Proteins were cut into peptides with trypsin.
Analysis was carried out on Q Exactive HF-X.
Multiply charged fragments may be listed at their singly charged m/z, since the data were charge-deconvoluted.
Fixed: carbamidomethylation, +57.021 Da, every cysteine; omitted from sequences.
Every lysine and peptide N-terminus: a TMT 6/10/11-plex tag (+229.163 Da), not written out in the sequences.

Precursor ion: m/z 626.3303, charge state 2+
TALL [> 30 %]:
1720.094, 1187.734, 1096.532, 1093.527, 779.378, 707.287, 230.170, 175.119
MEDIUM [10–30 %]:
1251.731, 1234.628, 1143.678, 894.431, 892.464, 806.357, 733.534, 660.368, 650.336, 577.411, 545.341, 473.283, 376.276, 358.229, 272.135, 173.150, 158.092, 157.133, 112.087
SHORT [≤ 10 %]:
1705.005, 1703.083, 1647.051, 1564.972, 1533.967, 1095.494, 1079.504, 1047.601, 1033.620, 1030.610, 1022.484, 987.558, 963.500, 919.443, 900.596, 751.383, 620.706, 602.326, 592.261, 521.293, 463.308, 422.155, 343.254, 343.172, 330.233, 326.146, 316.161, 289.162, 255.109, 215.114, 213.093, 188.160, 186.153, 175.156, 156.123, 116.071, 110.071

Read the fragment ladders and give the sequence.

The precursor at m/z 626.3303, charge 2+, has a neutral mass of 1250.646 Da.

We read the y series from the C-terminus, starting from water plus a proton (19.018):
y1 175.119: +156.101 = R
y2 289.162: +114.043 = N
y4 473.283: +184.121 = perhaps A + L/I (order unknown)
y5 602.326: +129.043 = E
y7 894.431: +292.105 = perhaps E + Y (order unknown)
Final y -> MH+: 357.22 = Q with the terminal +229.16

b series read N-terminus first; origin at a proton (1.007):
b1 358.229: +357.222 = Q with the terminal +229.16
b2 521.293: +163.064 = Y
b3 650.336: +129.043 = E
b4 779.378: +129.042 = E
b5 892.464: +113.086 = L/I
b6 963.500: +71.036 = A
What is left from the last b ion to MH+ less water: 270.14 = perhaps N + R (order unknown)

The matched peptide is QYEEIANR, calculated mass 1250.646 Da. The masses do not tell L from I, so that choice is not read from the ladders.

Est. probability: 99%
Peaks accounted for:
ion	m/z
immonium R-NH3	112.087
y1-NH3	158.092
y1	175.119
tag ion	230.170
y2-NH3	272.135
y2	289.162
a1	330.233
y3-NH3	343.172
b1	358.229
internal YEE	422.155
y4	473.283
b2	521.293
y5	602.326
b3	650.336
a4	751.383
b4	779.378
b5	892.464
y7	894.431
b6	963.500